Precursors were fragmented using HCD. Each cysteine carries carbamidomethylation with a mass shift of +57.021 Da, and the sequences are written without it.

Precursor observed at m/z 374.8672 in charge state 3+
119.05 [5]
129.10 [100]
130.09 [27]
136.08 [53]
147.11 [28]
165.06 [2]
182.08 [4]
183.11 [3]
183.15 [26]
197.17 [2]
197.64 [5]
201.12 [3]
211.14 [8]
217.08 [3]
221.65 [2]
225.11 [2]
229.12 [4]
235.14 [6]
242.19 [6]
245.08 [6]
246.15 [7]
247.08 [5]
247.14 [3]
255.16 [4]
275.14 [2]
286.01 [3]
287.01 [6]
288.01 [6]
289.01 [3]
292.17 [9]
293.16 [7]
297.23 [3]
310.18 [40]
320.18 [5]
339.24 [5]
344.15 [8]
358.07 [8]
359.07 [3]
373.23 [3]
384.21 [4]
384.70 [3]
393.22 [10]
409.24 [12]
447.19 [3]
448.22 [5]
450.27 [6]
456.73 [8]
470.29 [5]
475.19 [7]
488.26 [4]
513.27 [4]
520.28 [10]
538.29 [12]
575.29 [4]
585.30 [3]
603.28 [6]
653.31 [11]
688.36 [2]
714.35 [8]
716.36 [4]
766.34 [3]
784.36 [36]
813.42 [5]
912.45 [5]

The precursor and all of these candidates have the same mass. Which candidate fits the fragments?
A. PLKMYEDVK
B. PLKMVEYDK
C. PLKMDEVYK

C = PLKMDEVYK.

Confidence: confident
What each peak is: 129.10 [y1-H2O] | 136.08 [Y immonium] | 310.18 [y2] | 784.36 [y6] | 147.11 [y1] | 130.09 [y1-NH3] | 183.15 [a2] | 409.24 [y3] | 538.29 [y4] | 653.31 [y5] | 520.28 [y4-H2O] | 292.17 [y2-H2O] | 344.15 [internal-DEV] | 211.14 [b2] | 456.73 [y7^2] | 714.35 [b6] | 293.16 [b5^2] | 475.19 [internal-MDEV] | 245.08 [internal-DE] | 242.19 [internal-LK] | 470.29 [b4] | 813.42 [b7] | 247.08 [internal-MD] | 339.24 [b3] | 448.22 [y7-NH3^2] | 912.45 [y7] | 513.27 [y8^2] | 488.26 [internal-LKMD] | 229.12 [internal-EV] | 585.30 [b5] | 373.23 [internal-LKM] | 217.08 [internal-DE-CO] | 766.34 [y6-H2O] | 201.12 [internal-EV-CO]